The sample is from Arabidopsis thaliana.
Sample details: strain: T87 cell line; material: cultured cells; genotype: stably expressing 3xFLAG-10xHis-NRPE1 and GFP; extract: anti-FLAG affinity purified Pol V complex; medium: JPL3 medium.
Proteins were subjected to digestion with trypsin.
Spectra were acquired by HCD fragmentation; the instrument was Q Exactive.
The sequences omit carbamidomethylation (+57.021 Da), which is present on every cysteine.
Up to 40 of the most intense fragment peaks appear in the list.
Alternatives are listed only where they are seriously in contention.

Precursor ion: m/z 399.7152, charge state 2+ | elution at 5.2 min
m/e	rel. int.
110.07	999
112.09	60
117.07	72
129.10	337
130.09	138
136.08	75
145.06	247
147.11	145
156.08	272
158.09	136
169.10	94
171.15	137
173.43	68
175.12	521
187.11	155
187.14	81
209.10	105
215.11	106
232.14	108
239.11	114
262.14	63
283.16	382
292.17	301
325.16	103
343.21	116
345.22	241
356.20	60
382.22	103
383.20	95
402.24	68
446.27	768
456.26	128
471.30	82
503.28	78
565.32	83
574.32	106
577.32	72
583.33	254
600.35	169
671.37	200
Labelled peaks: 175.12 [y(1)] | 232.14 [y(2)] | 345.22 [y(3)] | 446.27 [y(4)] | 583.33 [y(5)] | 292.17 [y(5)^2+] | 356.20 [y(7)^2+] | 145.06 [b(2)] | 158.09 [y(1)-17] | 215.11 [y(2)-17] | 565.32 [y(5)-18] | 283.16 [y(5)-18^2+] | 117.07 [a(2)] | 209.10 [internal-AH] | 239.11 [internal-HT] | 110.07 [Imm-H] | 112.09 [Imm-R-17]
Potential peptides:
#1 SGAHTLGR, 99%
Bonds covered: 7 of 7
Neutral mass: 797.416 Da
Termini: one end was not made by the enzyme
Residues whose order the peaks leave open: none